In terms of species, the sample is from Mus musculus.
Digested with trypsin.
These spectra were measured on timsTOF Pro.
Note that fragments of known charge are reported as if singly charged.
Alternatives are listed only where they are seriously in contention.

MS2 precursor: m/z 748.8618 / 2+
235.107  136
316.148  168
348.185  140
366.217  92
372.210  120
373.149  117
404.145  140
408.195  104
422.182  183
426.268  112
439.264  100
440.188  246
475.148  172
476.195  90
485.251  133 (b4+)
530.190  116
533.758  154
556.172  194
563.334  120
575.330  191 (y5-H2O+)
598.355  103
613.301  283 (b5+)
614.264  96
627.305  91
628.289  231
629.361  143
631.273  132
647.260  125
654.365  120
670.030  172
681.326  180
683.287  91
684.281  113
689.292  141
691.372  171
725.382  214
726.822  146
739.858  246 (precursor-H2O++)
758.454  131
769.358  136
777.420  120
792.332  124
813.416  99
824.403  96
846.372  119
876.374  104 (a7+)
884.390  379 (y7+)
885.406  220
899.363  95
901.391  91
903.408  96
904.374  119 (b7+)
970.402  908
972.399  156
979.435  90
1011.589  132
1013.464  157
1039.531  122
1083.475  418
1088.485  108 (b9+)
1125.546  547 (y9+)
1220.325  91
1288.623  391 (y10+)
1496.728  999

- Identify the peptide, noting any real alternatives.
  HAYLQC[Carbamidomethyl]MLASFR (99%)

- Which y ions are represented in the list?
  y7, y9 and y10.

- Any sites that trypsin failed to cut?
  None present.

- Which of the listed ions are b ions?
  b4, b5, b7 and b9.

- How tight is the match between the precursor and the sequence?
  The mass error is +1.8 ppm, as the calculated m/z is 748.8605.